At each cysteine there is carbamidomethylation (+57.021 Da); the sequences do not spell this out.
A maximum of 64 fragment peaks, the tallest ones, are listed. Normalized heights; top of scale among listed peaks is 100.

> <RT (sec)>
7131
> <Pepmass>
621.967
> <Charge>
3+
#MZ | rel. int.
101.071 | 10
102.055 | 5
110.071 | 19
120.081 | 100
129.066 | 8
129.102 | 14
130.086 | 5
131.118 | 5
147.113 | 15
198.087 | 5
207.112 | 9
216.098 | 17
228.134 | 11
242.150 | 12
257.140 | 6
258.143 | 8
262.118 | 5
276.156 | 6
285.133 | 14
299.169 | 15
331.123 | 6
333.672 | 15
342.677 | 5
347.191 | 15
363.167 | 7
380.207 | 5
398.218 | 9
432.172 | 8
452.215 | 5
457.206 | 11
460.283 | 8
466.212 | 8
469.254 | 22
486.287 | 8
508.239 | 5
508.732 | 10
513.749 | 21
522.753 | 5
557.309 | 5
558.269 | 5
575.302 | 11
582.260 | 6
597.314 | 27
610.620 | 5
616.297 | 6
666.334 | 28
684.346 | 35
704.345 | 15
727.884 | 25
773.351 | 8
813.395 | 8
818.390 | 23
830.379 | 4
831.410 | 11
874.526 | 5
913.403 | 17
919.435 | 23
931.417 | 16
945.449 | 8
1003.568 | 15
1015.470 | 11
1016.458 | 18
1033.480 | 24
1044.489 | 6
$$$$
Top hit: HFLAQSFNTNEDIAEK
Estimated confidence: 0.99
Close rivals: none
Mods: none
Chemical formula: C82H122N22O28
Calculated mass: 1862.8799 Da
Intensity explained: 70%
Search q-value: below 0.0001
Observed mass: 1862.879 Da
Annotation: 120.081: F immonium, 684.346: b6, 666.334: b6-18, 597.314: b5, 1033.480: y9, 818.390: y7, 919.435: y8, 469.254: b4, 110.071: H immonium, 1016.458: y9-17, 216.098: internal-QS, 347.191: y3, 147.113: y1, 704.345: y6, 333.672: b6-18^2, 285.133: b2, 129.102: y1-18, 831.410: b7, 575.302: y5, 1015.470: y9-18, 508.732: y9-17^2, 101.071: Q immonium, 398.218: b3, 945.449: b8, 813.395: b7-18, 258.143: y2-18, 363.167: internal-QSF, 276.156: y2, 582.260: y10-17^2, 257.140: a2, 616.297: prec-17^3, 508.239: y9-18^2, 380.207: b3-18, 102.055: E immonium, 130.086: y1-17, 342.677: b6^2, 558.269: y5-17, 262.118: internal-FN, 198.087: internal-QS-18

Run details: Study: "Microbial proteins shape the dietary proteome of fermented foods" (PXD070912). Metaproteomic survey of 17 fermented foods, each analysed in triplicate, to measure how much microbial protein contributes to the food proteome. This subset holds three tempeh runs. Experimental condition: material: tempeh; extract: SDS lysate, S-Trap tryptic peptides. Cleaved with trypsin. Instrument and fragmentation method: Orbitrap Exploris 480, HCD.